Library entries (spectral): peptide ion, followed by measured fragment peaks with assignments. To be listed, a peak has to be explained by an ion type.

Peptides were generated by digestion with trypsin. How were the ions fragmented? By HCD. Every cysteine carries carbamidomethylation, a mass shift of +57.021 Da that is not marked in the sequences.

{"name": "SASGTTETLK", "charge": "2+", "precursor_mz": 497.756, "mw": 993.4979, "m_z": [102.055,117.066,129.102,130.086,131.082,145.061,147.113,159.076,213.087,231.097,246.108,260.197,361.244,366.200,409.715,488.750,490.287,591.334,692.383,731.393,749.405,818.424,836.435], "rel_int": [20,24,199,94,999,39,123,551,32,24,68,75,162,34,92,32,39,205,132,26,281,173,999], "assignment": ["imm(E)","internal-SG-CO","y1-H2O","y1-NH3","a2","internal-SG","y1","b2","internal-TE-H2O","internal-TE","b3","y2","y3","y7-H2O²⁺","y8-H2O²⁺","precursor-H2O²⁺","y4","y5","y6","y7-H2O","y7","y8-H2O","y8"]}
Match confidence: 0.99

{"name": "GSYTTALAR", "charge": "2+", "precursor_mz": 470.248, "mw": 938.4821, "m_z": [112.087,117.066,136.076,145.061,155.081,157.134,158.092,173.092,175.119,185.128,223.107,229.130,237.123,246.156,247.108,251.103,265.118,268.165,286.176,290.113,342.213,359.240,389.216,391.161,409.171,430.277,461.245,513.314,531.325,614.362,632.372,777.426,795.436], "rel_int": [22,63,999,50,24,25,26,23,211,30,50,41,50,46,28,25,42,14,23,93,36,100,37,20,20,272,11,18,503,37,590,45,167], "assignment": ["imm(R-NH3)","a2","imm(Y)","b2","internal-TA-H2O","internal-AL-CO","y1-NH3","internal-TA","y1","internal-AL","internal-SY-CO","y2-NH3","internal-YT-CO","y2","internal-YT-H2O","internal-SY","internal-YT","internal-TAL-H2O","internal-TAL","b3-H2O","y3-NH3","y3","y7-H2O²⁺","b4-H2O","b4","y4","precursor-H2O²⁺","y5-H2O","y5","y6-H2O","y6","y7-H2O","y7"]}
Match confidence: 0.99

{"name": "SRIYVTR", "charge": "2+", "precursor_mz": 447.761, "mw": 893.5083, "m_z": [112.087,136.076,158.092,175.119,227.114,244.140,249.160,259.140,276.166,277.154,340.198,357.224,358.208,375.234,395.732,438.756,439.248,492.293,503.262,520.288,538.298,591.362,619.356,651.383,692.409,702.395,720.404,790.456], "rel_int": [188,179,255,999,733,175,34,183,125,63,164,67,58,249,109,210,66,35,36,284,716,263,420,915,144,105,276,77], "assignment": ["imm(R-NH3)","imm(Y)","y1-NH3","y1","b2-NH3","b2","internal-IY-CO","y2-NH3","y2","internal-IY","b3-NH3","b3","y3-NH3","y3","y6-NH3²⁺","precursor-H2O²⁺","precursor-NH3²⁺","a4","b4-NH3","b4","y4","a5","b5","y5","a6","b6-H2O","b6","y6-NH3"]}
Match confidence: 0.98

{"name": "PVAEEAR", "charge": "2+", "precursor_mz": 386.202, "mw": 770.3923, "m_z": [112.087,158.092,169.133,175.119,197.128,229.129,246.156,330.129,375.198,504.240,558.252,575.278,674.346], "rel_int": [16,63,679,191,188,41,272,37,93,86,17,999,531], "assignment": ["imm(R-NH3)","y1-NH3","a2","y1","b2","y2-NH3","y2","internal-AEE","y3","y4","y5-NH3","y5","y6"]}
Match confidence: 0.99

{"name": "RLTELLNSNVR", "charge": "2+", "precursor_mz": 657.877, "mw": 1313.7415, "m_z": [102.055,112.087,157.108,158.092,175.119,274.187,455.262,475.263,500.282,613.367,648.873,649.365,702.382,726.450,815.473,840.494,899.536,927.528,1024.544,1041.568,1045.563,1158.647], "rel_int": [39,57,38,37,624,37,43,40,47,169,144,999,44,54,172,121,34,40,37,214,102,212], "assignment": ["imm(E)","imm(R-NH3)","y1-H2O","y1-NH3","y1","y2","b8-H2O²⁺","y4","b4","b5","precursor-H2O²⁺","precursor-NH3²⁺","y6","b6","y7","b7","a8","b8","b9-NH3","b9","y9","y10"]}
Match confidence: 0.99

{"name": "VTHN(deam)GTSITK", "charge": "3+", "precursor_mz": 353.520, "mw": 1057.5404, "m_z": [101.108,110.071,129.102,130.086,147.113,173.128,187.144,197.128,201.123,211.119,215.139,221.103,230.150,231.134,239.114,248.160,253.093,310.114,320.171,338.182,361.244,411.161,420.714,429.719,448.276,453.209,471.238,480.243,510.230,549.322,588.335,593.267,606.345,611.278,680.299,698.311,703.362,721.372], "rel_int": [37,374,616,387,528,775,41,46,181,114,47,91,232,38,824,999,154,45,36,43,195,135,132,419,316,43,142,345,57,75,49,134,212,89,82,68,136,637], "assignment": ["imm(K)","imm(H)","y1-H2O","y1-NH3","y1","a2","internal-IT-CO","internal-IT-H2O","b2","internal-TH-CO","internal-IT","internal-TH-H2O","y2-H2O","y2-NH3","internal-TH","y2","internal-HN(deam)","internal-HN(deam)G","b3-H2O","b3","y3","internal-THN(deam)G","y8-H2O²⁺","y8²⁺","y4","b4","y9-H2O²⁺","y9²⁺","b5","y5","y6-H2O","b6-H2O","y6","b6","b7-H2O","b7","y7-H2O","y7"]}
Match confidence: 0.99